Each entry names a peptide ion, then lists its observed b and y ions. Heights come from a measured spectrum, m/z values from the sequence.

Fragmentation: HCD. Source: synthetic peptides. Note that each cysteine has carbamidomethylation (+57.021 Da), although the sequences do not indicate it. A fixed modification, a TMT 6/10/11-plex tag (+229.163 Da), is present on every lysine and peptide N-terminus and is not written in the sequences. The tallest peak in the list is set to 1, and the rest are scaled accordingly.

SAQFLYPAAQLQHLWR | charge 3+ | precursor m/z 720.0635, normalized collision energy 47
(175.119 0.150) [y1+]
(317.202 0.100) [b1+]
(361.198 0.110) [y2+]
(388.239 0.240) [b2+]
(474.282 0.060) [y3+]
(516.298 1.000) [b3+]
(610.338 0.010) [y10++]
(611.341 0.080) [y4+]
(663.366 0.650) [b4+]
(739.400 0.050) [y5+]
(776.450 0.220) [b5+]
(852.484 0.050) [y6+]
(899.496 0.020) [b14++]
(939.514 0.050) [b6+]
(980.542 0.030) [y7+]
(1051.580 0.050) [y8+]
(1122.617 0.040) [y9+]
(1219.669 0.090) [y10+]

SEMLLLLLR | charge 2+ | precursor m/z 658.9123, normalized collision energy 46
(175.119 0.680) [y1+]
(288.203 0.090) [y2+]
(317.202 0.110) [b1+]
(401.287 0.070) [y3+]
(446.245 0.340) [b2+]
(514.371 0.040) [y4+]
(577.285 0.710) [b3+]
(627.455 0.040) [y5+]
(690.369 1.000) [b4+]
(740.539 0.050) [y6+]
(803.453 0.630) [b5+]
(871.580 0.090) [y7+]
(916.538 0.130) [b6+]
(1000.622 0.030) [y8+]
(1029.622 0.020) [b7+]

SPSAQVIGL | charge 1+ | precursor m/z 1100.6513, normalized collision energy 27
(317.202 0.240) [b1+]
(501.287 0.080) [b3+]
(572.324 0.210) [b4+]
(700.383 0.540) [b5+]
(784.456 0.350) [y8+]
(799.451 0.990) [b6+]
(912.535 1.000) [b7+]
(969.557 0.260) [b8+]

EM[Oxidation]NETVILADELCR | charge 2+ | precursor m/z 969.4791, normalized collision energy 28
(175.119 0.260) [y1+]
(335.150 0.050) [y2+]
(359.213 0.330) [b1+]
(448.234 0.240) [y3+]
(506.248 0.080) [b2+]
(577.276 1.000) [y4+]
(620.291 0.040) [b3+]
(692.303 0.090) [y5+]
(749.334 0.120) [b4+]
(763.340 0.140) [y6+]
(850.381 0.080) [b5+]
(876.424 0.160) [y7+]
(949.450 0.180) [b6+]
(989.508 0.160) [y8+]
(1062.534 0.150) [b7+]
(1088.577 0.070) [y9+]
(1175.618 0.060) [b8+]
(1189.625 0.100) [y10+]
(1246.655 0.030) [b9+]
(1318.667 0.040) [y11+]
(1361.682 0.130) [b10+]
(1432.710 0.040) [y12+]
(1490.725 0.020) [b11+]
(1579.745 0.030) [y13+]

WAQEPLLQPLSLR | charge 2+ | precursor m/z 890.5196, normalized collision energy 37
(175.119 0.580) [y1+]
(288.203 0.100) [y2+]
(357.219 0.020) [y6++]
(375.235 0.110) [y3+]
(416.250 1.000) [b1+]
(470.303 0.010) [y8++]
(487.287 0.650) [b2+]
(585.372 0.450) [y5+]
(615.345 0.620) [b3+]
(713.430 0.140) [y6+]
(744.388 0.910) [b4+]
(826.515 0.110) [y7+]
(841.441 0.090) [b5+]
(939.599 0.040) [y8+]
(954.525 0.310) [b6+]
(1036.651 0.840) [y9+]
(1067.609 0.200) [b7+]
(1165.694 0.170) [y10+]
(1195.667 0.170) [b8+]
(1293.753 0.170) [y11+]
(1364.790 0.360) [y12+]
(1405.804 0.010) [b10+]
(1605.920 0.060) [b12+]

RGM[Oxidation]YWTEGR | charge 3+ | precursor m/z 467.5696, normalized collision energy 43
(175.119 0.420) [y1+]
(193.639 0.120) [b1++]
(222.150 0.110) [b2++]
(232.140 1.000) [y2+]
(295.668 0.030) [b3++]
(361.183 0.450) [y3+]
(377.199 0.010) [b4++]
(386.271 0.040) [b1+]
(443.293 0.030) [b2+]
(462.231 0.710) [y4+]
(648.310 0.190) [y5+]
(811.373 0.050) [y6+]

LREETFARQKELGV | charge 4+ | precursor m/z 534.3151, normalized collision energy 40
(118.086 0.512) [y1+]
(175.108 0.907) [y2+]
(250.181 0.744) [b2++]
(288.192 0.070) [y3+]
(314.703 0.349) [b3++]
(343.254 0.512) [b1+]
(379.224 0.744) [b4++]
(411.570 0.279) [b8+++]
(429.748 0.395) [b5++]
(454.256 0.070) [b9+++]
(503.282 0.721) [b6++]
(538.801 0.674) [b7++]
(565.348 0.512) [y8++]
(598.002 0.116) [y13+++]
(616.356 0.163) [b11+++]
(616.851 0.395) [b8++]
(638.882 0.814) [y9++]
(680.880 0.302) [b9++]
(689.406 1.000) [y10++]
(753.927 0.233) [y11++]
(818.449 0.233) [y12++]

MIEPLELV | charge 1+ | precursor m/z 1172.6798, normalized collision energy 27
(361.211 0.160) [b1+]
(474.295 0.230) [b2+]
(570.350 0.130) [y5+]
(603.337 1.000) [b3+]
(699.392 0.030) [y6+]
(700.390 0.050) [b4+]
(812.476 0.020) [y7+]
(813.474 0.180) [b5+]
(942.517 0.520) [b6+]
(1055.601 0.390) [b7+]

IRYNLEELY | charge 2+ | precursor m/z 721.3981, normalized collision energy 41
(182.081 0.250) [y1+]
(295.165 0.110) [y2+]
(343.254 0.100) [b1+]
(388.734 0.270) [b4++]
(445.276 0.110) [b5++]
(499.355 0.080) [b2+]
(509.798 1.000) [b6++]
(574.319 0.610) [b7++]
(630.861 0.060) [b8++]
(662.419 0.050) [b3+]
(776.462 0.180) [b4+]
(889.546 0.100) [b5+]
(1018.588 0.450) [b6+]
(1099.542 0.030) [y8+]
(1147.631 0.280) [b7+]

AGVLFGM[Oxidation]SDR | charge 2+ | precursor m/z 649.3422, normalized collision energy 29
(175.119 1.000) [y1+]
(290.146 0.070) [y2+]
(301.207 0.280) [b1+]
(358.229 0.100) [b2+]
(377.178 0.080) [y3+]
(457.297 0.410) [b3+]
(570.381 0.460) [b4+]
(581.235 0.070) [y5+]
(717.450 0.330) [b5+]
(728.303 0.100) [y6+]
(774.471 0.180) [b6+]
(841.387 0.150) [y7+]
(921.507 0.100) [b7+]
(940.456 0.040) [y8+]
(997.477 0.180) [y9+]
(1008.539 0.040) [b8+]
(1123.566 0.420) [b9+]

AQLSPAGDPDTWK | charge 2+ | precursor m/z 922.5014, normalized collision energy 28
(301.207 0.140) [b1+]
(376.276 0.170) [y1+]
(429.266 0.200) [b2+]
(542.350 0.290) [b3+]
(562.355 0.060) [y2+]
(629.382 0.430) [b4+]
(663.403 0.350) [y3+]
(797.472 0.050) [b6+]
(854.493 0.040) [b7+]
(875.482 1.000) [y5+]
(969.520 0.910) [b8+]
(990.509 0.030) [y6+]
(1047.531 0.030) [y7+]
(1181.600 0.190) [b10+]
(1215.621 0.300) [y9+]
(1282.648 0.040) [b11+]
(1302.653 0.150) [y10+]
(1415.737 0.040) [y11+]
(1468.727 0.030) [b12+]